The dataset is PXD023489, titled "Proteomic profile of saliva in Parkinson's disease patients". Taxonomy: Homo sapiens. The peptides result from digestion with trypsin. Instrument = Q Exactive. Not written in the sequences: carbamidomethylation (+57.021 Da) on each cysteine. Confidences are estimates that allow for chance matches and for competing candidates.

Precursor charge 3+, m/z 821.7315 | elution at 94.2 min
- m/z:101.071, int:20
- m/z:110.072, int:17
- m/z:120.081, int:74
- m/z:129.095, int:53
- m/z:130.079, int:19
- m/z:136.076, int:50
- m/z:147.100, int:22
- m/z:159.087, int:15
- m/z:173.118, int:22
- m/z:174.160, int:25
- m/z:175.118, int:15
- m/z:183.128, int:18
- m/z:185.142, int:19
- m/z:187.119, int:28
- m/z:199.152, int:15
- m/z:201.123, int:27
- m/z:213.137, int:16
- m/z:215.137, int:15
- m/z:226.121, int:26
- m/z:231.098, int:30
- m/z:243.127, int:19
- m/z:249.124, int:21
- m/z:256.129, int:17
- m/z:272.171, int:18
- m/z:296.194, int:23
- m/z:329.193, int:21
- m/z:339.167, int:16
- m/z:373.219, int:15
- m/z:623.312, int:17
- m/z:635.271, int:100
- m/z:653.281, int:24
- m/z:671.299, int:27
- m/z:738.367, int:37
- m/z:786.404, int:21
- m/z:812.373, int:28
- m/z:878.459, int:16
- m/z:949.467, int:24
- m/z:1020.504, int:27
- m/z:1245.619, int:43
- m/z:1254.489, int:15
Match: VTLIDATTCNEPQAYNDAITPR
Chance of being right: 90%
Formula: C104H167N29O38S; Precursor error: -0.8 ppm; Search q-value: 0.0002; Protein's organism: Homo sapiens; Neutral mass: 2462.173 Da; Specificity: one end was not made by the enzyme; Order not shown by the fragments: V1-T2, L3-E11, P12-Q13, N16-I19
Assigned peaks:
- m/z:101.071, int:20, ann:immonium Q
- m/z:110.072, int:17, ann:n/a
- m/z:120.081, int:74, ann:n/a
- m/z:129.095, int:53, ann:n/a
- m/z:130.079, int:19, ann:n/a
- m/z:136.076, int:50, ann:immonium Y
- m/z:147.100, int:22, ann:n/a
- m/z:159.087, int:15, ann:n/a
- m/z:173.118, int:22, ann:n/a
- m/z:174.160, int:25, ann:n/a
- m/z:175.118, int:15, ann:y1
- m/z:183.128, int:18, ann:n/a
- m/z:185.142, int:19, ann:n/a
- m/z:187.119, int:28, ann:n/a
- m/z:199.152, int:15, ann:n/a
- m/z:201.123, int:27, ann:b2
- m/z:213.137, int:16, ann:n/a
- m/z:215.137, int:15, ann:n/a
- m/z:226.121, int:26, ann:n/a
- m/z:231.098, int:30, ann:n/a
- m/z:243.127, int:19, ann:n/a
- m/z:249.124, int:21, ann:n/a
- m/z:256.129, int:17, ann:n/a
- m/z:272.171, int:18, ann:y2
- m/z:296.194, int:23, ann:b3-H2O
- m/z:329.193, int:21, ann:n/a
- m/z:339.167, int:16, ann:n/a
- m/z:373.219, int:15, ann:y3
- m/z:623.312, int:17, ann:y11++
- m/z:635.271, int:100, ann:n/a
- m/z:653.281, int:24, ann:n/a
- m/z:671.299, int:27, ann:n/a
- m/z:738.367, int:37, ann:n/a
- m/z:786.404, int:21, ann:y7
- m/z:812.373, int:28, ann:n/a
- m/z:878.459, int:16, ann:n/a
- m/z:949.467, int:24, ann:y8
- m/z:1020.504, int:27, ann:y9
- m/z:1245.619, int:43, ann:y11
- m/z:1254.489, int:15, ann:n/a